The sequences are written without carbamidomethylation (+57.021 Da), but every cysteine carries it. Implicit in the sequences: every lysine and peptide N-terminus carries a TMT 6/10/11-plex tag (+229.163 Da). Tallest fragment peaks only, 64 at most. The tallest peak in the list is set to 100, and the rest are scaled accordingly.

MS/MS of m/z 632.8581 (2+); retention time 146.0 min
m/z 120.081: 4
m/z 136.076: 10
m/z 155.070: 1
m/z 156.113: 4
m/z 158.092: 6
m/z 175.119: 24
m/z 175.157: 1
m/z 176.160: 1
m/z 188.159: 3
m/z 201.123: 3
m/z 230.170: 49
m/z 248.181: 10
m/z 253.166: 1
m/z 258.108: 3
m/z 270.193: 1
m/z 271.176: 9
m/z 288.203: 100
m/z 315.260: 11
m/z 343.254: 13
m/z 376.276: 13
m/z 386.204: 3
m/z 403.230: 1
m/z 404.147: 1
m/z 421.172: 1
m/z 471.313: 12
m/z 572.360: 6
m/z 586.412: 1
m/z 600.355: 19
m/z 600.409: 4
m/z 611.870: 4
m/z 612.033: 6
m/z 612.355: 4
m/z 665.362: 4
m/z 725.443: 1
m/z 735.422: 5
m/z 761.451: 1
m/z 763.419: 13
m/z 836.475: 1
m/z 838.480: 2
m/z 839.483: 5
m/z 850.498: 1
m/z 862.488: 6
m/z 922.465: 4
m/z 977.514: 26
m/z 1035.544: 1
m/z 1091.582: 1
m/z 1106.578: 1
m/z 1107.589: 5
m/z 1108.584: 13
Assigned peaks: 175.119 (y1 +R); 288.203 (y2 +L); 403.230 (y3 +D); 665.362 (y5 +YV); 922.465 (y7 +QE); 343.254 (b1 +I); 471.313 (b2 +Q); 600.355 (b3 +E); 763.419 (b4 +Y); 862.488 (b5 +V); 977.514 (b6 +D); 158.092 (y1-17); 270.193 (y2-18); 271.176 (y2-17); 386.204 (y3-17); 315.260 (a1); 572.360 (a3); 735.422 (a4); 258.108 (int. QE); 421.172 (int. QEY); 136.076 (imm. Y); 230.170 (tag ion)
Leading candidate: IQEYVDLR
Confidence: 0.99
PTMs: only the fixed ones; Elemental formula: C54[13C]4H94N13[15N]O17; Calculated monoisotopic mass: 1263.7026 Da; Intensity explained: 78%; Bond coverage: 7 of 7; Species: Homo sapiens; Observed mass: 1263.702 Da; Specificity: one end was not made by the enzyme; Stretches of unproven order: none

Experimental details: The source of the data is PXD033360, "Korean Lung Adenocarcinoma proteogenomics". The sample derives from Homo sapiens. Sample conditions: material: lung tissue; clinical group: never-smoker lung adenocarcinoma without EGFR or ALK alteration; extract: tryptic peptides, high-pH reversed-phase fraction, global proteome; fraction: 13. The digesting enzyme was trypsin. Spectra were acquired by HCD fragmentation; the instrument was Q Exactive.